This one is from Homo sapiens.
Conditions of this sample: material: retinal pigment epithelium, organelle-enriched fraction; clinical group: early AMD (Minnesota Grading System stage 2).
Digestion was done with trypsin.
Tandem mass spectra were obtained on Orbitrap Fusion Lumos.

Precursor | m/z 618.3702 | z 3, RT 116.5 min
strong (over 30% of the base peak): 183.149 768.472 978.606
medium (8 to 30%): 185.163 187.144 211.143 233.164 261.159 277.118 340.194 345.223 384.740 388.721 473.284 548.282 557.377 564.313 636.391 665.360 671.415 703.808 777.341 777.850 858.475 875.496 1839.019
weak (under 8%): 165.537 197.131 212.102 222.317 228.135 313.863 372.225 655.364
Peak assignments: 768.472: y7, 978.606: y9, 183.149: int. PL-CO, 875.496: b8, 211.143: int. PL, 340.194: b6(2+), 384.740: y7(2+), 564.313: b5-H2O, 388.721: b7(2+), 671.415: y6, 858.475: b8-NH3, 636.391: y12(2+), 345.223: y3, 557.377: y5, 212.102: int. PN, 228.135: int. NL
Candidates:
1. ENKPLPPVPIPNLVGIR | secure
Mods: none; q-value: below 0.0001; Protein: Mannosyl-oligosaccharide 1,2-alpha-mannosidase IB (MAN1A2, O60476); Protein positions: 152-168; Species: Homo sapiens; Residues whose order the peaks leave open: E1-L5, P9-I10, L13-V14, G15-R17